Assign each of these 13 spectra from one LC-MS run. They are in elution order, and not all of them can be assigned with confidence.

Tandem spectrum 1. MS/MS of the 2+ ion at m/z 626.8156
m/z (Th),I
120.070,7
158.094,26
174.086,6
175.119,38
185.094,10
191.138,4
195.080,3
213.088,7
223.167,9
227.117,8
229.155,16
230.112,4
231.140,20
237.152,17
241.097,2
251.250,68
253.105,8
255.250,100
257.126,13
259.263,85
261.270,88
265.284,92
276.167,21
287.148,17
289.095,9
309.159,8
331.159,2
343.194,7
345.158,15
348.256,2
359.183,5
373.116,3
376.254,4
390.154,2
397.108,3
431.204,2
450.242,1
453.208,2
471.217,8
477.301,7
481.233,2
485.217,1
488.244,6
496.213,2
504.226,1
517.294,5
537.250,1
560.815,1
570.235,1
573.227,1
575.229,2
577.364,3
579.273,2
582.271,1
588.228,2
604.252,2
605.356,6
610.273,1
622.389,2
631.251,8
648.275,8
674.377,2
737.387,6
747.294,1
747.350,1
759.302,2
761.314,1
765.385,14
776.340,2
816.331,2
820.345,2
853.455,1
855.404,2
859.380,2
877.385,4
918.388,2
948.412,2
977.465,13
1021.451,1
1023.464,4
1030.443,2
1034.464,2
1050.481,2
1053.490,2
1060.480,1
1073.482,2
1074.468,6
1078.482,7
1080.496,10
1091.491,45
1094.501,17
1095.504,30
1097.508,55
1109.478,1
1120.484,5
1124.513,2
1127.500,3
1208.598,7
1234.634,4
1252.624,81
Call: no reliable match

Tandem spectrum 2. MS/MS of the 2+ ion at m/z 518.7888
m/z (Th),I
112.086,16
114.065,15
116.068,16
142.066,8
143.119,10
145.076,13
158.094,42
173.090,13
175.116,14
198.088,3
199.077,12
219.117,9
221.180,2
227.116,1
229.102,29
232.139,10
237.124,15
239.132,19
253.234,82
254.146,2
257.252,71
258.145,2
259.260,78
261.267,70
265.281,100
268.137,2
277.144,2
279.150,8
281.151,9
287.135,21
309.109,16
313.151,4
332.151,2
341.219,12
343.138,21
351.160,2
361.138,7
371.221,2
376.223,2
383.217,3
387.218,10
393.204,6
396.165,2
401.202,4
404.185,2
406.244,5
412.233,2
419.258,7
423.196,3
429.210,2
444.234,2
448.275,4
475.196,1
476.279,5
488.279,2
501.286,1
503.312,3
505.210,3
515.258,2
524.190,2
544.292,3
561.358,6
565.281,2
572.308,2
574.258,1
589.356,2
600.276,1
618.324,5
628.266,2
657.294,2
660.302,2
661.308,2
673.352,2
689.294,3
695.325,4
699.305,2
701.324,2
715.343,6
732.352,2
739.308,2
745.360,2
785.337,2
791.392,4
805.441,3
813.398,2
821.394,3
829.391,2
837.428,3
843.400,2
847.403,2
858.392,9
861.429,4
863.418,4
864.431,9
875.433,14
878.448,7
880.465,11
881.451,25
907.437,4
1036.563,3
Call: none found

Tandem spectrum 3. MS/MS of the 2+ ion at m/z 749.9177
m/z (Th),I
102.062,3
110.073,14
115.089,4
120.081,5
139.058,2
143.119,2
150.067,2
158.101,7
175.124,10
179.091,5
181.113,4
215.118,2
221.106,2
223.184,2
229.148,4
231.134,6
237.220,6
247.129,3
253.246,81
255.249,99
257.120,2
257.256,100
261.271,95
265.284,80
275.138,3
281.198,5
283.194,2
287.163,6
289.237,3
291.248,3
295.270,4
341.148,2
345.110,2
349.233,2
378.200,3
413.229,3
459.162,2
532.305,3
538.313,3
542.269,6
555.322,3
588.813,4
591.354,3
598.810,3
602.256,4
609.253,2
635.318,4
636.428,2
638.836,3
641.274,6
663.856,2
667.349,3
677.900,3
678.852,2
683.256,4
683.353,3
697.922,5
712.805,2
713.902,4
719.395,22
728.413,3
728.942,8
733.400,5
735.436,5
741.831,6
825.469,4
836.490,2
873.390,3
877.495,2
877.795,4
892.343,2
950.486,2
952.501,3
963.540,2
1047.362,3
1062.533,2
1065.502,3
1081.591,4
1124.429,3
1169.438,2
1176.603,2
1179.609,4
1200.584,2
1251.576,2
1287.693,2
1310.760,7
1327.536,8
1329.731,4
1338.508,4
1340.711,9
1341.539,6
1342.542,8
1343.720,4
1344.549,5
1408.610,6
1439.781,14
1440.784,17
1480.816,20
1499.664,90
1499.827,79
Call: unassigned

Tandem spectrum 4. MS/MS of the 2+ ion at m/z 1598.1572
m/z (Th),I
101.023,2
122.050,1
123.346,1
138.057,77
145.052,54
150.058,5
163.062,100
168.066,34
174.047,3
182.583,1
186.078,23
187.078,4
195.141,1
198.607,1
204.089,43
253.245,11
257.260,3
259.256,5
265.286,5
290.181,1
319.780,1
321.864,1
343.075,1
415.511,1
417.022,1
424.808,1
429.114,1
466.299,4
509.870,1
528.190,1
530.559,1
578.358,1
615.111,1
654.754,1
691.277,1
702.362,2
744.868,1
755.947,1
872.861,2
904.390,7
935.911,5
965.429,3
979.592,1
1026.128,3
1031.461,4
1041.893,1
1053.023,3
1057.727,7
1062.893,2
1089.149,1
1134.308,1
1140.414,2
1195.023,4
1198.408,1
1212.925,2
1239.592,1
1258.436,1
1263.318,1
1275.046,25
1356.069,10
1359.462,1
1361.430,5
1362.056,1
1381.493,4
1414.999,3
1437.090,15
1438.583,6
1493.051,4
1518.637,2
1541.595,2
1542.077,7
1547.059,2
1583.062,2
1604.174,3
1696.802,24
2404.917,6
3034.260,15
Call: no peptide assigned

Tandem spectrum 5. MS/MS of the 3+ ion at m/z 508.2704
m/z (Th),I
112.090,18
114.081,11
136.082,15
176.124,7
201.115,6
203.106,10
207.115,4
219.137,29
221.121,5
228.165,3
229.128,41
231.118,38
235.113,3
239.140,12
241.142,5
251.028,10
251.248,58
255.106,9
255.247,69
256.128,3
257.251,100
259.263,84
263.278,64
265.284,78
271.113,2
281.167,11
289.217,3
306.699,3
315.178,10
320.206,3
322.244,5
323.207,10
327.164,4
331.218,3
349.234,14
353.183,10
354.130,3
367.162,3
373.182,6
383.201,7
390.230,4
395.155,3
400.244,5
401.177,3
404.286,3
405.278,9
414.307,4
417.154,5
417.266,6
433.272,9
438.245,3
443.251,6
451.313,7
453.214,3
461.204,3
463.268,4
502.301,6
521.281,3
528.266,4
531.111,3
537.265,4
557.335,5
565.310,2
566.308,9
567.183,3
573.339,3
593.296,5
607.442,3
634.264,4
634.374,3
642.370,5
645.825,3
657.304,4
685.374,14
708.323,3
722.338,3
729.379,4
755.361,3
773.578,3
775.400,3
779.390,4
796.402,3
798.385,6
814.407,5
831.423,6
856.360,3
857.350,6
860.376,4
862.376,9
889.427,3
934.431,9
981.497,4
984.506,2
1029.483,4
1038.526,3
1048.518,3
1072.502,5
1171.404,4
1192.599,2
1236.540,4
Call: unidentified

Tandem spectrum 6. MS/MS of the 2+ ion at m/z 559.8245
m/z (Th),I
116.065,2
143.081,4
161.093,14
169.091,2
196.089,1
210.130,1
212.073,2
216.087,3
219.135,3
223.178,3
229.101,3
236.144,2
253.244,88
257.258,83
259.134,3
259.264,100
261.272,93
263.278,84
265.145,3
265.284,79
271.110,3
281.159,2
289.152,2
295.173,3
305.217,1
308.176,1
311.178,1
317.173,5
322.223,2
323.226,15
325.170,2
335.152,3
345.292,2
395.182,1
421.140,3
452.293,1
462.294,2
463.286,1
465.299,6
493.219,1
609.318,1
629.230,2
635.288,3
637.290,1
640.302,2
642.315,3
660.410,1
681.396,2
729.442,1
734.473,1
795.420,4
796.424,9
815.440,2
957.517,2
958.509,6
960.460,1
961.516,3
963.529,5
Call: unknown

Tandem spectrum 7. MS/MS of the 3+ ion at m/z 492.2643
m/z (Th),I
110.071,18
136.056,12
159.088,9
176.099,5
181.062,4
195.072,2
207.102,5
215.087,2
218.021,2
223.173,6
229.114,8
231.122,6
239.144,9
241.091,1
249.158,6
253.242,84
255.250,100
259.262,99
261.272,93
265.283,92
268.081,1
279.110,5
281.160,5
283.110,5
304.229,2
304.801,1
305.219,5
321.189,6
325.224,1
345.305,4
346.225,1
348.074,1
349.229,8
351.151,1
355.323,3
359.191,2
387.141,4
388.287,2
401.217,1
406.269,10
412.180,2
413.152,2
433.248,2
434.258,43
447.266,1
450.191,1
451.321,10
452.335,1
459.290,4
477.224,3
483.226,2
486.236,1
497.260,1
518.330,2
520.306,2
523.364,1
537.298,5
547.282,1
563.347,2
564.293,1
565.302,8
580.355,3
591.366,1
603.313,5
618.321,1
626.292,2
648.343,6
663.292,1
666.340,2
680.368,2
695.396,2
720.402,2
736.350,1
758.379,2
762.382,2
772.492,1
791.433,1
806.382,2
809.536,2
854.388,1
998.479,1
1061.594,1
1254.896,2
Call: [TMTpro]-EMTNDEK[TMTpro]
Est. probability: 0.90
Interpreted peaks:
406.27: a1
434.26: b1
451.32: y1
537.30: a2
547.28: b2-H2O
563.35: y2-NH3
565.30: b2
580.36: y2
648.34: b3-H2O
666.34: b3
695.40: y3
762.38: b4-H2O
791.43: y4-H2O

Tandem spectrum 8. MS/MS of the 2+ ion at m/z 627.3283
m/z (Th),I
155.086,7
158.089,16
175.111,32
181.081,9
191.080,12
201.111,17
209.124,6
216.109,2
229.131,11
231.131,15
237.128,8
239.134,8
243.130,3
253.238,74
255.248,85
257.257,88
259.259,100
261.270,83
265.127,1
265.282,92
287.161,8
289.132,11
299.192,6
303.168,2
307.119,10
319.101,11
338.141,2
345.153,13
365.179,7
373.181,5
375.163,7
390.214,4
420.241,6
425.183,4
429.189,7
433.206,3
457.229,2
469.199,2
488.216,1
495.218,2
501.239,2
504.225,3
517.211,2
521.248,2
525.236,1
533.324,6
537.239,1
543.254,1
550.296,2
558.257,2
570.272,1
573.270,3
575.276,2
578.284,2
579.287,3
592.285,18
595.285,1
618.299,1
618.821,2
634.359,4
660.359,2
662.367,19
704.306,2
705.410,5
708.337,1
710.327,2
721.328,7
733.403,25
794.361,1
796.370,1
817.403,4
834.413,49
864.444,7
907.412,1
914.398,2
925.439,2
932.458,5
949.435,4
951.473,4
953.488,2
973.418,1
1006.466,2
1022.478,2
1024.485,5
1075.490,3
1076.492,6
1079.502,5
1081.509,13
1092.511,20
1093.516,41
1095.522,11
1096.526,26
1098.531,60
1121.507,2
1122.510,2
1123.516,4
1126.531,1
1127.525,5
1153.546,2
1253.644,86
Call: [TMTpro]-DLEAMSQR
Est. probability: 0.90
Interpreted peaks:
373.18: y3-NH3
420.24: b1
504.23: y4-NH3
521.25: y4
533.32: b2
592.29: y5
662.37: b3
704.31: y6-NH3
705.41: a4
721.33: y6
733.40: b4
834.41: y7
864.44: b5
951.47: b6
1253.64: parent

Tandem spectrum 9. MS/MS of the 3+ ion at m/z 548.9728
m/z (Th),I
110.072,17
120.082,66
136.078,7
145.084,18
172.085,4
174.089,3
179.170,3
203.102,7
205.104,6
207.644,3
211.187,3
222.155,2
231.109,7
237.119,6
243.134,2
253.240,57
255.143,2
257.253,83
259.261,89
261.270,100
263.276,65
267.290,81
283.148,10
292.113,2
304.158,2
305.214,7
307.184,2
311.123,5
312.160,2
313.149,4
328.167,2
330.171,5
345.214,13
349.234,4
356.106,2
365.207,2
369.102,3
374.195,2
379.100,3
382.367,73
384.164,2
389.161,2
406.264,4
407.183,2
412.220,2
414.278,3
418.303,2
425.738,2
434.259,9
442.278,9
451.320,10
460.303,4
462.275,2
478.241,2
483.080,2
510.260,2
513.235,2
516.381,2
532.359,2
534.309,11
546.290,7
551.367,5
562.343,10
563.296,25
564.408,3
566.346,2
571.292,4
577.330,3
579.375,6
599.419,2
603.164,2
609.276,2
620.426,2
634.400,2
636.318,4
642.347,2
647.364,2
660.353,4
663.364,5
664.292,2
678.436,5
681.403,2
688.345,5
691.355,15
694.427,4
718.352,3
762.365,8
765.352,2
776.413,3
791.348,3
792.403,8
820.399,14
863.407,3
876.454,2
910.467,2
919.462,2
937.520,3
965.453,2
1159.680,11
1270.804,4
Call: [TMTpro]-EEQEFVQK[TMTpro]
Est. probability: 0.85
Interpreted peaks:
120.08: Imm-F
305.21: intact tag
406.26: a1
434.26: b1
451.32: y1
562.34: y2-NH3
563.30: b2
579.38: y2
663.36: a3
678.44: y3
691.36: b3
792.40: a4
820.40: b4
937.52: y5-NH3

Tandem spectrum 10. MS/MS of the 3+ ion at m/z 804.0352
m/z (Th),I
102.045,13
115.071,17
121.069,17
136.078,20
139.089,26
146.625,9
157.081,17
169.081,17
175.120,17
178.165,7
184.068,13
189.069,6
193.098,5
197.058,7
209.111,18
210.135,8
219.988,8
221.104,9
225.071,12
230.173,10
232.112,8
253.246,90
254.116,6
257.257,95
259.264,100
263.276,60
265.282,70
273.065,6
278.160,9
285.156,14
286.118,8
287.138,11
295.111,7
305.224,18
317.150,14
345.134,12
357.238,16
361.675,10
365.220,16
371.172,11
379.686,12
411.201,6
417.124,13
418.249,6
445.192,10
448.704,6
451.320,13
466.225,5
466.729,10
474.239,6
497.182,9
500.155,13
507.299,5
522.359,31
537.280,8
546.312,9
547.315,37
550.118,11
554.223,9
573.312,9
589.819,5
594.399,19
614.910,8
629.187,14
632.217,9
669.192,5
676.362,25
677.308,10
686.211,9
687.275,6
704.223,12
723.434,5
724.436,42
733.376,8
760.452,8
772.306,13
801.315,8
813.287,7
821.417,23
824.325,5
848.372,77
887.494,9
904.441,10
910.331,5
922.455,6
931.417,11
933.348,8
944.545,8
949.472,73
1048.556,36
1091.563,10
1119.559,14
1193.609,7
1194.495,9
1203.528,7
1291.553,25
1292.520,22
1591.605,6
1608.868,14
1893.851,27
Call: [TMTpro]-NQEGSEVAPSC[Carbamidomethyl]VGDMADSPR
Est. probability: 0.99
Interpreted peaks:
175.12: y1
474.24: y4
547.32: b2
554.22: y10 2+
676.36: b3
733.38: b4
848.37: y8
949.47: b6
1119.56: b8
1194.50: y11
1291.55: y12

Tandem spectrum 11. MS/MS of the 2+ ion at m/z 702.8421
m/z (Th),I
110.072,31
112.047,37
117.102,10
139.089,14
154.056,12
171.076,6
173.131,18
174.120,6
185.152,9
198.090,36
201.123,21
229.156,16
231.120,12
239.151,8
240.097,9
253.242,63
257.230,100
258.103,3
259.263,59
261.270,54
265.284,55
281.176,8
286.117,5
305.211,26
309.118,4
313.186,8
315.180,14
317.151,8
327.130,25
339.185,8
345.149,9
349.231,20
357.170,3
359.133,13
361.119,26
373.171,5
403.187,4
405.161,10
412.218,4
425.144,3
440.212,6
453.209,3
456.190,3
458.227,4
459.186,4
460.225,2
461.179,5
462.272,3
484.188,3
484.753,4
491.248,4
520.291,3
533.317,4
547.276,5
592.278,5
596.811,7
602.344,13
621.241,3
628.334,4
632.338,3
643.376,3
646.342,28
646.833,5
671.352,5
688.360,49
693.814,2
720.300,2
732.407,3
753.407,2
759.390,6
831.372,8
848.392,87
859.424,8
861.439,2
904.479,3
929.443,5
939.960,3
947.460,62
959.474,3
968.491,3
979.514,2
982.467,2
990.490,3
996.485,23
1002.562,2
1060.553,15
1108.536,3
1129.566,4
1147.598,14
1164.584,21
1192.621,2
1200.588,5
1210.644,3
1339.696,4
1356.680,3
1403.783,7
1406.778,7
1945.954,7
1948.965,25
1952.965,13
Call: [Acetyl]-SQSLVC[Carbamidomethyl]PETVSR
Est. probability: 0.90
Interpreted peaks:
240.10: b2-H2O
317.15: a3
327.13: b3-H2O
345.15: b3
440.21: b4-H2O
458.23: b4
460.23: internal SLVC[Carbamidomethyl]
462.27: y4
671.35: y6-NH3
688.36: y6
831.37: y7-NH3
848.39: y7
929.44: y8-H2O
947.46: y8
1060.55: y9
1129.57: y10-H2O
1147.60: y10

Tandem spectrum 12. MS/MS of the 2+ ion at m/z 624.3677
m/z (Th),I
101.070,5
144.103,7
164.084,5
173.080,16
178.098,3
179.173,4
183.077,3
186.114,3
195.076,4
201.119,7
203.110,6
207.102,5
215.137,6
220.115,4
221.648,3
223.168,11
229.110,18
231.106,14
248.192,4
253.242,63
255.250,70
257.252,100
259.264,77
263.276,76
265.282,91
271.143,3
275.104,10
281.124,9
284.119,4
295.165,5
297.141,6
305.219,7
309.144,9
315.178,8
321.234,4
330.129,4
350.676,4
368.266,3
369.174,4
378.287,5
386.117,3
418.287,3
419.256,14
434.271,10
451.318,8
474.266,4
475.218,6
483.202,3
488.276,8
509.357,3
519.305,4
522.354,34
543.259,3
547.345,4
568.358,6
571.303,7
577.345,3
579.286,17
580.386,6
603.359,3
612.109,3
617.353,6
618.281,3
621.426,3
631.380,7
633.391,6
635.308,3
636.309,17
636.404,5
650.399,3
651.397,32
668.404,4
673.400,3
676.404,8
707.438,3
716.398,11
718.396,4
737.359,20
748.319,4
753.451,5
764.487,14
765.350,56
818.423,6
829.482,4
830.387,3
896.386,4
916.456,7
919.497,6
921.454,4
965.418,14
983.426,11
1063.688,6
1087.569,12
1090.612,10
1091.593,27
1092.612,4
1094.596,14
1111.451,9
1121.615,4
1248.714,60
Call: unidentified

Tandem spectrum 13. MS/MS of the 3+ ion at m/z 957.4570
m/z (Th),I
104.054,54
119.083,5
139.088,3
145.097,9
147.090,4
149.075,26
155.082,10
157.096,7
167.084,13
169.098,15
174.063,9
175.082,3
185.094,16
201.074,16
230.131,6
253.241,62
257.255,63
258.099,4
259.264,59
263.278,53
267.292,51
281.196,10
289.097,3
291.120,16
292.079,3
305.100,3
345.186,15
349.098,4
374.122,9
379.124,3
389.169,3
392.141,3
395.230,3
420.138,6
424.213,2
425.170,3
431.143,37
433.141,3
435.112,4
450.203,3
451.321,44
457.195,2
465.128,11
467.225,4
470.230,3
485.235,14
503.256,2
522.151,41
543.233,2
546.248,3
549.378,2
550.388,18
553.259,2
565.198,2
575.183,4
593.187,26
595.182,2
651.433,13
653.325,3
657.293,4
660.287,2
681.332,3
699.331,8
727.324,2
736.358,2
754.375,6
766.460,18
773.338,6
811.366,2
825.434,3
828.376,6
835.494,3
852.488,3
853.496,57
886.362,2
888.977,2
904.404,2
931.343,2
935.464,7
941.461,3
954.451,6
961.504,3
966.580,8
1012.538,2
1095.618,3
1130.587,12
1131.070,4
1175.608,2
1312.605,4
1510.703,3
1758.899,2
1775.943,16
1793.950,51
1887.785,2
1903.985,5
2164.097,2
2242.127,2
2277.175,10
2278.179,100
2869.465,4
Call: [Acetyl]-MMC[Carbamidomethyl]GAPSATQPATAETQEISDTVK[TMTpro]
Est. probability: 0.99
Interpreted peaks:
104.05: Imm-M
157.10: internal PS-CO
169.10: internal AP
185.09: internal PS
289.10: internal C[Carbamidomethyl]GA
292.08: internal MC[Carbamidomethyl]
305.10: b2
349.10: internal MC[Carbamidomethyl]G
420.14: internal MC[Carbamidomethyl]GA
451.32: y1
465.13: b3
485.24: internal PSATQ
522.15: b4
550.39: y2
575.18: b5-H2O
593.19: b5
651.43: y3
766.46: y4
835.49: y5-H2O
853.50: y5
888.98: y14-NH3 2+
931.34: b9-H2O
961.50: y15 2+
966.58: y6
1095.62: y7
1130.59: y19-H2O 2+
1131.07: y19-NH3 2+
1775.94: y14-H2O
1793.95: y14
1887.79: b18-NH3
1903.99: y15-H2O
2164.10: y18-NH3
2278.18: y19

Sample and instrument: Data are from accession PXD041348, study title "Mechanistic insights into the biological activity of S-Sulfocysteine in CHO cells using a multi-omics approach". Organism: Cricetulus griseus. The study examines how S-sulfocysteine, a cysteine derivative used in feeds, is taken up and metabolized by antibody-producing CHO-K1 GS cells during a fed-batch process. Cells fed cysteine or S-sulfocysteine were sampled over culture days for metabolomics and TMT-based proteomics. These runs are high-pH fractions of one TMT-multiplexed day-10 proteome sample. Conditions of this sample: run type: fraction series; strain: CHO-K1 GS; material: cells; extract: tryptic peptides, high pH reversed-phase fraction; fraction: fraction 1. The enzyme used for digestion was trypsin. Measured on timsTOF Pro.